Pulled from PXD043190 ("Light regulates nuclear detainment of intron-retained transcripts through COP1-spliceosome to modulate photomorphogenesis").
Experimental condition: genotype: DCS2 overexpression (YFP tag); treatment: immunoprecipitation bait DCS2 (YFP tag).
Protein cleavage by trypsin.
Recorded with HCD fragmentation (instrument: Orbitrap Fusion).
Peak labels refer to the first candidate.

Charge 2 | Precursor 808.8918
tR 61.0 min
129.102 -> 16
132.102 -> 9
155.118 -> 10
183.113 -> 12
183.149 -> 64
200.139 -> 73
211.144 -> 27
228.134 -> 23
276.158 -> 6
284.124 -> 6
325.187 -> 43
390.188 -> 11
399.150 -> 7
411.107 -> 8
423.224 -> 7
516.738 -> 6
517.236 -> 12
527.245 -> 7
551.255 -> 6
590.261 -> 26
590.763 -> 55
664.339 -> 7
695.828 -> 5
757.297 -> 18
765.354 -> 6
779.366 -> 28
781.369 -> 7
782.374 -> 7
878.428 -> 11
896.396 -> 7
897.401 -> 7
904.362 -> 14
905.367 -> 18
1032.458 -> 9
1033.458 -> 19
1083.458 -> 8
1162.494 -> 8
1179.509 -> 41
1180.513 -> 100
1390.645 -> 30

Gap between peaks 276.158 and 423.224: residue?
The two peaks differ by 147.066; this matches phenylalanine (F), residue mass 147.068.

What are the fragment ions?
- 276.158: y2 +KE
- 423.224: y3 +F
- 781.369: y6 +KDD
- 896.396: y7 +D
- 1179.509: y10 +PAD
- 590.261: y10++
- 228.134: b2 +NL
- 325.187: b3 +P
- 1162.494: y10-NH3
- 200.139: a2
- 284.124: int. PAD
- 399.150: int. PADD
- 527.245: int. PADDK
- 897.401: y7 isotope

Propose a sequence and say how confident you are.
NLPIPADDKDDFKE
Posterior probability: 99%

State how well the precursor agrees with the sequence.
Using the theoretical m/z of 808.8938, one obtains an error of -2.4 ppm.